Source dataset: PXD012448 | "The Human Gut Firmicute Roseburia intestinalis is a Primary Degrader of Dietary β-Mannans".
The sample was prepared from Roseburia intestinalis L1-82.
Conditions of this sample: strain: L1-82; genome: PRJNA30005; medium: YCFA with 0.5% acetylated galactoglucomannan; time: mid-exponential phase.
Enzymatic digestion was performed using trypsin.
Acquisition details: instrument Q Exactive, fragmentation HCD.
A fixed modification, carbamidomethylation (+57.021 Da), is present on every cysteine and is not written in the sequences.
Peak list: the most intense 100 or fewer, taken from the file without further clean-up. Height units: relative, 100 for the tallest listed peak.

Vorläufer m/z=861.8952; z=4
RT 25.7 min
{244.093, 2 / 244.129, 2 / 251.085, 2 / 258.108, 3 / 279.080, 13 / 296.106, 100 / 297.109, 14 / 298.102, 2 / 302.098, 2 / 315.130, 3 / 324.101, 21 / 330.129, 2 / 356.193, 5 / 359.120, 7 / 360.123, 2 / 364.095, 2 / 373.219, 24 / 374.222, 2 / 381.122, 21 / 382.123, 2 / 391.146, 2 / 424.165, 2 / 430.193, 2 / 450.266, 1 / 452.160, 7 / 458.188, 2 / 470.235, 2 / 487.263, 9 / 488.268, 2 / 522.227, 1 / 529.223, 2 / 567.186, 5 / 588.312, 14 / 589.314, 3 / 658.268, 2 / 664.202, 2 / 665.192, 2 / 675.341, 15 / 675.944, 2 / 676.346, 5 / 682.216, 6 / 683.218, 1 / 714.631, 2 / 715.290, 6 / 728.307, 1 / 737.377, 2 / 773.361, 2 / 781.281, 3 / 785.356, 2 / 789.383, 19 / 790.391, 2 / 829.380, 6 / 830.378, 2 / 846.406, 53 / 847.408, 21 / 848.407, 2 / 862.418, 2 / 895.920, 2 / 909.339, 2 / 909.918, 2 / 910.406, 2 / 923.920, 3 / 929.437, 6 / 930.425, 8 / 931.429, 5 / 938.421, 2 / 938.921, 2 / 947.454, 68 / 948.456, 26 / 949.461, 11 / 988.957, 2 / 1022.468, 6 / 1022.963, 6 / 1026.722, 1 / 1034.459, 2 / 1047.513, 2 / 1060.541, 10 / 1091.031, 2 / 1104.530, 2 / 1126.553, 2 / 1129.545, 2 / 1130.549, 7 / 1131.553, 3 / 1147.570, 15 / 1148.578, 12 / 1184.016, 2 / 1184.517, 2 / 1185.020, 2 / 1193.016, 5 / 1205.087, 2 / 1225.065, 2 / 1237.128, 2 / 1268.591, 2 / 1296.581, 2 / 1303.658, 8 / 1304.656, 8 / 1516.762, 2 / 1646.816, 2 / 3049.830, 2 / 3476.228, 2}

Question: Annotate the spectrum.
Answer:
internal EN 244.09
internal GVS 244.13
internal QE 258.11
a2 296.11
a2 iso1 297.11
internal ADD 302.10
internal QEG 315.13
b2 324.10
internal DDV 330.13
y3-NH3 356.19
internal GADD 359.12
internal GADD iso1 360.12
y3 373.22
y3 iso1 374.22
b3 381.12
b3 iso1 382.12
a4 424.17
b4 452.16
internal DDVQ 458.19
y4-NH3 470.24
y4 487.26
y4 iso1 488.27
b5 567.19
y5 588.31
y5 iso1 589.31
b6-H2O 664.20
y6 675.34
y6 iso1 676.35
b6 682.22
b6 iso1 683.22
b19 3+ 714.63
b7 781.28
y7 789.38
y7 iso1 790.39
y8-NH3 829.38
y8-NH3 iso1 830.38
y8 846.41
y8 iso1 847.41
y8 iso2 848.41
b8 909.34
y9-H2O 929.44
y9-NH3 930.43
y9-NH3 iso1 931.43
y9 947.45
y9 iso1 948.46
y9 iso2 949.46
y10 1060.54
y11-NH3 1130.55
y11-NH3 iso1 1131.55
y11 1147.57
y11 iso1 1148.58
b22-H2O 2+ 1184.02
b22-H2O 2+ iso1 1184.52
b22-H2O 2+ iso2 1185.02
b22 2+ 1193.02
y13 1303.66
y13 iso1 1304.66
y15 1516.76

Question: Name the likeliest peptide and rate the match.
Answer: CYGADDVQEGVAIM[Oxidation]HHENVGVSITGNSTNPTR
Estimated confidence: secure, 99%

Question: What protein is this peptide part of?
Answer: GGGtGRT protein (RIL182_01792, C7GFG3), residues 202 to 233.

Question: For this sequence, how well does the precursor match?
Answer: theoretical_mz=861.8940; error=+1.4 ppm.

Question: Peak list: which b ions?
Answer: b2, b3, b4, b5, b6, b7, b8, b19 and b22.